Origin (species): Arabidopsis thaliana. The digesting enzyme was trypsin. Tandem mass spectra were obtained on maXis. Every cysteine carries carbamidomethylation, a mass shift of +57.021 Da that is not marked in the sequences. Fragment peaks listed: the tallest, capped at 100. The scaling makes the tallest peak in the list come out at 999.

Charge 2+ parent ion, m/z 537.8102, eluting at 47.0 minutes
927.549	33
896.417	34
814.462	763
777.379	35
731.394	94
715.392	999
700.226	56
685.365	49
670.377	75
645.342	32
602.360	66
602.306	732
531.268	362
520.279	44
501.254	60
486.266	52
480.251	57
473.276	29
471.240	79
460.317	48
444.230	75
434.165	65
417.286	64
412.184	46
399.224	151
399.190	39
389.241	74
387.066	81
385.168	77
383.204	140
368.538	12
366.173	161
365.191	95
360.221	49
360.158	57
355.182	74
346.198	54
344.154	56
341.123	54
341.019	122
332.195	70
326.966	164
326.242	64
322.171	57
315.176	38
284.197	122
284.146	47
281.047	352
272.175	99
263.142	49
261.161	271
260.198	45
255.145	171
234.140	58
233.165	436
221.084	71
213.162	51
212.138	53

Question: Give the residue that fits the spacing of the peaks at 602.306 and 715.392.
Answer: It works out to 113.086, which fits leucine or isoleucine (L/I) (residue mass 113.084).

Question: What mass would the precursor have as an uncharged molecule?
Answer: M = (m/z − 1.00728) × 2 = 1073.606 Da.

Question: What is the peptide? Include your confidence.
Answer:
1) FLVLAMQPR	99%

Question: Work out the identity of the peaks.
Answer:
mz,ion
715.39,y6
814.46,y7
602.31,y5
233.17,a2
531.27,y4
261.16,b2
255.15,y2-NH3
399.22,y7-NH3(2+)
383.20,y3-NH3
284.20,int(VLA)
272.18,y2
444.23,int(LAMQ)
326.24,int(LVL)
360.22,b3
927.55,y8

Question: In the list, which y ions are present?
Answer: y2, y4, y5, y6, y7 and y8.